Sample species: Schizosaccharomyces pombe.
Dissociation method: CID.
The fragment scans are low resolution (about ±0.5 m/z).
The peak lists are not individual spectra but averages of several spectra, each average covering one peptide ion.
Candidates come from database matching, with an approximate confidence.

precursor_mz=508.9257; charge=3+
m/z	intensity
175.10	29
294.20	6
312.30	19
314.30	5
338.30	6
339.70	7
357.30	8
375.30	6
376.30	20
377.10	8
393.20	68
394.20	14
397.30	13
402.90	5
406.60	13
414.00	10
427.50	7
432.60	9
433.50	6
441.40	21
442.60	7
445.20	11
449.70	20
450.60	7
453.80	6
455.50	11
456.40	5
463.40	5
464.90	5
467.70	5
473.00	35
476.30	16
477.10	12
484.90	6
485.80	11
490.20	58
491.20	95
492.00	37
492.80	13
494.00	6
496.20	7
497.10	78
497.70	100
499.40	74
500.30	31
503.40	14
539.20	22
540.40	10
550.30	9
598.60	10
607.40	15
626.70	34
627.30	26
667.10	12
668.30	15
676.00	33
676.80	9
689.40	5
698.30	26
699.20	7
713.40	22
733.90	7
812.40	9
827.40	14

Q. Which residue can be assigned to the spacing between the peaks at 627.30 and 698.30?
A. Gap 71.00: alanine (A), residue mass 71.04.

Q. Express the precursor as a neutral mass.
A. 1523.755 Da, calculated as (m/z − 1.00728) × 3.

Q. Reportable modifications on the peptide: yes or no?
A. No modification to report.

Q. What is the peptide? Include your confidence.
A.
1) RPATSNANSSNLHR (99%)

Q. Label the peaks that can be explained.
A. y1 (175.10); y2 (312.30); y4 (539.20); y6 (713.40); y6^2+ (357.30); y7 (827.40); y8^2+ (449.70); y10^2+ (550.30); b6 (627.30); b7 (698.30); b8 (812.40); b8^2+ (406.60); b12^2+ (607.40); b13^2+ (676.00); y2-18 (294.20); b5-17 (496.20); b7 isotope (699.20)

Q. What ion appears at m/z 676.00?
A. The m/z 676.00 peak is b13^2+, meaning the first 13 residues (RPATSNANSSNLH), charge 2+.

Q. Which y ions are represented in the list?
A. y1, y2, y4, y6, y7, y8 and y10.

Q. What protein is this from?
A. Non-structural maintenance of chromosome element 3 (nse3, Q9Y7U4), residues 168 to 181.